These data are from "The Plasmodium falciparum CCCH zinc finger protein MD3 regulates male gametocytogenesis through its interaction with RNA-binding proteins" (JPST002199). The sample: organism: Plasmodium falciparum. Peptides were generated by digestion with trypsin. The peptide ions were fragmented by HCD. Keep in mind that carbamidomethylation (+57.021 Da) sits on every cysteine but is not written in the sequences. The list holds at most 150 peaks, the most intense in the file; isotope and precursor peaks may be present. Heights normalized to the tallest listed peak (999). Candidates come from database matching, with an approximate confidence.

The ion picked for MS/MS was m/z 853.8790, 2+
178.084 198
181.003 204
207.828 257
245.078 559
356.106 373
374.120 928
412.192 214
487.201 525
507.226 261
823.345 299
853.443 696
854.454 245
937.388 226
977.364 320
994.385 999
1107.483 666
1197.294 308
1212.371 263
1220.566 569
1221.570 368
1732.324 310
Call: EDEILLGNSNDDNMK
Assignment confidence: 0.90
Next best: none in contention
Modifications: none
Chemical formula: C68H111N19O30S
Calculated monoisotopic mass: 1705.7465 Da
Error: -1.8 ppm
Share of listed intensity explained: 66%
Backbone bonds with an ion: 7 of 14
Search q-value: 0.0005
Neutral mass: 1705.743 Da
Order not fixed by the main ion series: E1-D2, N8-D11, D12-K15
Matched peaks:
245.078	b2
356.106	b3-H2O
374.120	b3
487.201	b4
507.226	y4
937.388	y8
977.364	y9-NH3
994.385	y9
1107.483	y10
1220.566	y11
1221.570	y11 13C